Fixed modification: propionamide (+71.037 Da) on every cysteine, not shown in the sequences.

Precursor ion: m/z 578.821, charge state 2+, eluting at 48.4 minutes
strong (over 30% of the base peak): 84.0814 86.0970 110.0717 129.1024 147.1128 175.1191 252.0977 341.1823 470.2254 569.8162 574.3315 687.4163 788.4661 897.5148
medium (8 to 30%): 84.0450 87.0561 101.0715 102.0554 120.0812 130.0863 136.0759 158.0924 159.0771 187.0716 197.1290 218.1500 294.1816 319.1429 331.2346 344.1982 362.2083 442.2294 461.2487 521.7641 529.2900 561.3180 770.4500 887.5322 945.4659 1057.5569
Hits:
1. GDPVTIASQLR	0.99
Modified residues: none | Calculated mass: 1155.6248 Da | Explained intensity: 52% | Backbone bonds with an ion: 5 of 10 | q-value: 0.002 | From protein: Unconventional myosin-XVI (MYO16, Q9Y6X6) | Species: Homo sapiens | Neutral mass: 1155.627 Da
Identified fragments:
- 84.0450: immonium Q-NH3
- 86.0970: immonium L/I
- 101.0715: immonium Q
- 158.0924: y1-NH3+
- 159.0771: internal-AS
- 175.1191: y1+
- 197.1290: internal-PV
- 252.0977: b3-H2O+
- 442.2294: a5+
- 470.2254: b5+
- 569.8162: precursor-H2O++
- 574.3315: y5+
- 687.4163: y6+
- 770.4500: y7-H2O+
- 788.4661: y7+
- 887.5322: y8+

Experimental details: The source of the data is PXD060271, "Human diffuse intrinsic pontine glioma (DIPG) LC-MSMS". The sample was obtained from Homo sapiens. The proteins underwent trypsin digestion. Which instrument and fragmentation? Q Exactive HF and HCD.